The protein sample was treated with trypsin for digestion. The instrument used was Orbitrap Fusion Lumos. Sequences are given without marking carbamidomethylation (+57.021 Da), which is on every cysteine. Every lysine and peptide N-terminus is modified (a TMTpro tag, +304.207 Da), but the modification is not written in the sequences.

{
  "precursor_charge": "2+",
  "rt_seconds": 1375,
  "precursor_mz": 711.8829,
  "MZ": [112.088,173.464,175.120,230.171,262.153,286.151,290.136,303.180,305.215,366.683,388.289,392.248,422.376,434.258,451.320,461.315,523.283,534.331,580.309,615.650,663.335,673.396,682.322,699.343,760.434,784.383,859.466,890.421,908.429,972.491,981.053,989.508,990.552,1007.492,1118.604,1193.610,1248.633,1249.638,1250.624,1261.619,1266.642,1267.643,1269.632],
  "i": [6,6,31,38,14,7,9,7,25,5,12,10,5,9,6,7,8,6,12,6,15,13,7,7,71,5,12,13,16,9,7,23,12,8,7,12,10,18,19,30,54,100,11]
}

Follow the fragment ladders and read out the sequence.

The precursor is at m/z 711.8829, its charge is 2+, and its neutral mass is 1421.751 Da.

Starting from water plus a proton (19.018), the y series reads from the C-terminus:
y1 175.120: +156.102 = R
y2 303.180: +128.060 = Q
y? 673.396: +370.216 = a gap (residues unknown)
y? 760.434: +87.038 = S
y? 989.508: +229.074 = a gap that could be D + N
From the final y ion to the whole peptide (MH+): 433.25 = E with the terminal +304.21

b series, N-terminal residue first, counted from a proton (1.007):
b1 434.258: +433.251 = E with the terminal +304.21
b3 663.335: +229.077 = a gap that could be D + N
b? 908.429: +245.094 = a gap that could be M + N
b? 1007.492: +99.063 = V
b? 1248.633: +241.141 = a gap that could be L/I + Q
Going from the last b ion to the whole peptide (MH+ minus water): 156.11 = R

Across the two ladders, b 908.429 to the complement of y 673.396: 158.06 = a gap that could be A + S, or G + T
Across the two ladders, b 1007.492 to the complement of y 303.180: 113.09 = L/I

Partial sequence: E[229.077]S[158.06]VLQR. L stands for leucine or isoleucine, which have the same mass.

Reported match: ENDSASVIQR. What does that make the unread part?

Gap 229.077 -> ND (229.070)
Gap 158.06 -> AS (158.069)
Peptide mass: 1421.744 Da (calculated).

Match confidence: 99%
Assigned peaks: 112.088 (Imm-R-NH3); 175.120 (y1); 286.151 (y2-NH3); 303.180 (y2); 305.215 (cleaved tag); 434.258 (b1); 663.335 (b3); 673.396 (y6); 760.434 (y7); 890.421 (b6-H2O); 908.429 (b6); 972.491 (y9-NH3); 989.508 (y9); 1007.492 (b7); 1248.633 (b9)